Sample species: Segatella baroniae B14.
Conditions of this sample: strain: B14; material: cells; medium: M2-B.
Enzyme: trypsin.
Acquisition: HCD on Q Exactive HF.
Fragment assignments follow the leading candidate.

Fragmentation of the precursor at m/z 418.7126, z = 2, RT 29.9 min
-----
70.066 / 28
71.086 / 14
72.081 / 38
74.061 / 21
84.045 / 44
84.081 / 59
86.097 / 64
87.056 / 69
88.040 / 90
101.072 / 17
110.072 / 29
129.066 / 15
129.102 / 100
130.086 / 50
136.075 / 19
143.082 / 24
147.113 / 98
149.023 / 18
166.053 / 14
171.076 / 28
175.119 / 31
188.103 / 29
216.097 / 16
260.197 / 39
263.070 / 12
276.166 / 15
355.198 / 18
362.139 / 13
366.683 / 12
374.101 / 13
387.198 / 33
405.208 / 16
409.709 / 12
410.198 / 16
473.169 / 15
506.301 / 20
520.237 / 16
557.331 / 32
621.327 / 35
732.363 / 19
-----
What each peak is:
y1: 147.113
y2: 260.197
y4: 506.301
y5: 621.327
b2: 216.097
y1-18: 129.102
y1-17: 130.086
y5-64: 557.331
a1: 87.056
a2: 188.103
precursor-18^2: 409.709
precursor-17^2: 410.198
int(DM[Oxidation]V): 362.139
imm V: 72.081
imm T: 74.061
imm K-17: 84.081
imm L/I: 86.097
imm D: 88.040
Suggested sequence: NTDM[Oxidation]VLK (secure)
Modifications: oxidation on M4
Elemental formula: C34H61N9O13S
Theoretical neutral mass: 835.4110 Da
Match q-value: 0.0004
Protein: Uncharacterized protein (PBR_0146, D8DXW1)
Location: 400-406
Organism: Segatella baroniae
Neutral mass: 835.411 Da
Stretches of unproven order: N1-T2, M4-V5